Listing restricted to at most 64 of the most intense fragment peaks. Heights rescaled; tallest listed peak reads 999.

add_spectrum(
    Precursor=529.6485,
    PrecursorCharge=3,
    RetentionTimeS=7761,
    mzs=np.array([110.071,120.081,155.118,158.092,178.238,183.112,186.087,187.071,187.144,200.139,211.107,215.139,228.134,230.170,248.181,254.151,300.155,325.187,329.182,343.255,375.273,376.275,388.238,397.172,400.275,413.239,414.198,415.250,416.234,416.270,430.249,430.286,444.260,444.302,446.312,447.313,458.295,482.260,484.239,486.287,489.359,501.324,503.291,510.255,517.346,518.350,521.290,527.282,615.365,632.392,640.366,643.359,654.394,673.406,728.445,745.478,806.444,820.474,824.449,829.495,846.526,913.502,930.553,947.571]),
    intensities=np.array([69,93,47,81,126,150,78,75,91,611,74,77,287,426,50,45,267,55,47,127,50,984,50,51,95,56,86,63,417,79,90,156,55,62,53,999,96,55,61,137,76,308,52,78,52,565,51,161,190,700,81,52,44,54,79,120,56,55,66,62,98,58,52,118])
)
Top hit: NLGELITTLNAAK[+229.1629] (confident)
Modifications: a TMT 6/10/11-plex tag on K13
Formula: C67[13C]4H124N17[15N]O22
Theoretical neutral mass: 1585.9242 Da
Precursor mass error: -0.3 ppm
Backbone bonds with an ion: 10 of 12
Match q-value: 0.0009
Source protein: Triosephosphate isomerase (USP5, A0ABI7XRR2)
Position in protein: 862-874
Species: Felis catus
Neutral mass: 1585.924 Da
Ions assigned:
158.092 → internal-NA-28
186.087 → internal-NA
187.071 → internal-GE
187.144 → internal-IT-28
200.139 → a2
211.107 → b2-17
215.139 → internal-IT
228.134 → b2
230.170 → whole tag
300.155 → internal-LGE
329.182 → internal-TLN
376.275 → y1
397.172 → b4-17
413.239 → internal-LGEL
414.198 → b4
415.250 → y6-17^2
430.286 → y2-17
447.313 → y2
501.324 → y3-17
510.255 → b5-17
518.350 → y3
527.282 → b5
615.365 → y4-17
632.392 → y4
640.366 → b6
728.445 → y5-17
745.478 → y5
824.449 → b8-18
829.495 → y6-17
846.526 → y6
930.553 → y7-17
947.571 → y7

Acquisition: This one is from Felis catus. Recorded for this sample: material: kidney medulla. Protease used: trypsin. Instrument for these spectra: Orbitrap Fusion Lumos.